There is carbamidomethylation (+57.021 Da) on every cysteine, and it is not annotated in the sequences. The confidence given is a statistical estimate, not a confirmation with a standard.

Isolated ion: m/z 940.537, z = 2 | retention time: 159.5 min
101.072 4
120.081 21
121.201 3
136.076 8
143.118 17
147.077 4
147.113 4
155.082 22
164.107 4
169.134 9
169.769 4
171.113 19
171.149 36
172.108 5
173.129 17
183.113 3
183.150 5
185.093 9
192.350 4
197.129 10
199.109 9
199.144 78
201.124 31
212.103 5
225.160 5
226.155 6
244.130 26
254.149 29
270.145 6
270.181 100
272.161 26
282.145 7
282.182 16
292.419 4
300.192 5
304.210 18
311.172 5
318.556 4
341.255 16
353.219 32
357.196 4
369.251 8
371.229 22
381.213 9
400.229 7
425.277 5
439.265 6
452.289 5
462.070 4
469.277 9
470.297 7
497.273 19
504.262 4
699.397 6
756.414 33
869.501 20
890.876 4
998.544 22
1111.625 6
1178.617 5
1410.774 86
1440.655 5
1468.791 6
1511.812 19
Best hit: VVAVTPTTLELGWLRPQ
Probability correct: 0.99
Modified residues: none | Intensity explained: 68% | Bond coverage: 12 of 16 | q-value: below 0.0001 | Protein match: Tenascin-X (TNXB, P22105) | Position in protein: 848-864 | Species: Homo sapiens | Measured neutral mass: 1879.059 Da | Peptide ends: one end was not made by the enzyme
Matched peaks:
147.077: y1
244.130: y2
400.229: y3
699.397: y5
756.414: y6
869.501: y7
998.544: y8
1111.625: y9
1410.774: y12
1511.812: y13
199.144: b2
270.181: b3
369.251: b4
470.297: b5
452.289: b5-H2O
171.149: a2
341.255: a4
143.118: int VA-CO
171.113: int VA
173.129: int VT-CO
183.113: int VT-H2O
199.109: int TP
201.124: int VT
254.149: int AVT-H2O
272.161: int AVT
371.229: int VAVT
101.072: imm. Q

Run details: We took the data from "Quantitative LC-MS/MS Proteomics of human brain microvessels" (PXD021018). The biological source of the sample is Homo sapiens. Sample details: material: brain microvessels; extract: tryptic peptides (FASP). Digest: trypsin. Tandem mass spectra were obtained on Q Exactive HF by means of HCD fragmentation.